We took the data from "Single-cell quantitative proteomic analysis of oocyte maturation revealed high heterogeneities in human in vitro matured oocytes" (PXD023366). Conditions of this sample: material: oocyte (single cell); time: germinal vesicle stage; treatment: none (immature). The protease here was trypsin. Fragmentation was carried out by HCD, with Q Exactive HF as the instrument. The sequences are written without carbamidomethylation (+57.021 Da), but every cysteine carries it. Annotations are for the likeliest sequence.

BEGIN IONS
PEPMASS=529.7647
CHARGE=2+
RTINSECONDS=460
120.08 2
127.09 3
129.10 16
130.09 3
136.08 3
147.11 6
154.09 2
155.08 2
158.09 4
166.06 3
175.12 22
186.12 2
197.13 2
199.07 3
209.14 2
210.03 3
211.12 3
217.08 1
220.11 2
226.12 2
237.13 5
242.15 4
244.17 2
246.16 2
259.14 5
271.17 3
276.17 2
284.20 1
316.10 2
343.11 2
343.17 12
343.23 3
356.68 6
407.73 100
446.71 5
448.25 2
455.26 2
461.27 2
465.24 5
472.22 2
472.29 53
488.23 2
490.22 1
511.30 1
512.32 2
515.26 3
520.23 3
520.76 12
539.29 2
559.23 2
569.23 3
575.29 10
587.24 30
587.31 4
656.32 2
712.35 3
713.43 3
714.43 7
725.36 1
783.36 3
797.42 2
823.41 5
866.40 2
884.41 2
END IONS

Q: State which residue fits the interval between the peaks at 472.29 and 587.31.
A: The step is 115.02; aspartate (D) has residue mass 115.03 and matches it.

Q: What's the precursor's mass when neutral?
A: 1057.515 Da, where the mass equals 2 times (m/z − 1.00728).

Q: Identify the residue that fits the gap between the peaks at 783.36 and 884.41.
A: For a gap of 101.05, the match is threonine (T), with residue mass 101.05.

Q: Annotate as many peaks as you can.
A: 175.12 (y1 +R), 276.17 (y2 +T), 472.29 (y4 +PV), 587.31 (y5 +D), 407.73 (y7++ +AR), 465.24 (y8++ +D), 472.22 (b4), 587.24 (b5 +D), 783.36 (b7 +PV), 884.41 (b8 +T), 158.09 (y1-NH3), 259.14 (y2-NH3), 455.26 (y4-NH3), 797.42 (y7-NH3), 569.23 (b5-H2O), 866.40 (b8-H2O), 217.08 (a2), 520.76 (precursor-H2O++), 197.13 (internal PV), 343.17 (internal DAR)

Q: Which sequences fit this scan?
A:
1) EDARDPVTR, confident